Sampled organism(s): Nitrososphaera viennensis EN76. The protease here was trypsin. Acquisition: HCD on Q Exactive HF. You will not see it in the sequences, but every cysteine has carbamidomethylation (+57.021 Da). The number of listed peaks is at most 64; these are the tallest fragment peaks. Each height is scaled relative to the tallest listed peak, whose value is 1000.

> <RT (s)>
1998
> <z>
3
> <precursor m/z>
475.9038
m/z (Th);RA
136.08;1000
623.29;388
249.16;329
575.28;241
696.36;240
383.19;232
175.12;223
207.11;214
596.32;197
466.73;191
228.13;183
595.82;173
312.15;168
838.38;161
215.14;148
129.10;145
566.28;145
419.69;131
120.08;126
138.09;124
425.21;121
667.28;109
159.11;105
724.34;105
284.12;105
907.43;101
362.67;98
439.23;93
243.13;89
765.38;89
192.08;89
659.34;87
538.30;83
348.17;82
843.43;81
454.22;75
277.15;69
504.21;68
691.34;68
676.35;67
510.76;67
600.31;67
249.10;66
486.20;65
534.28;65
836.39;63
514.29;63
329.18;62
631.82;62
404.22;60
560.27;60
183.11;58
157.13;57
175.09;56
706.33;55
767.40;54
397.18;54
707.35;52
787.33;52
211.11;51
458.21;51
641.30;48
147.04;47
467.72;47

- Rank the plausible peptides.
  YIELAEQEM(ox)KR
How sure: 0.99
Close rivals: n/a

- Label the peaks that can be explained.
  y1 +R at 175.12; y5 at 707.35; y6 +E at 836.39; y7 +A at 907.43; y7^2+ at 454.22; y8^2+ +L at 510.76; y9^2+ +E at 575.28; y10^2+ +I at 631.82; b2 +YI at 277.15; y7-CH4SO at 843.43; y9-H2O^2+ at 566.28; a2 at 249.16; imm. Y at 136.08

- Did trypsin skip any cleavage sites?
  Uncut after K10; total 1.

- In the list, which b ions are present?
  b2.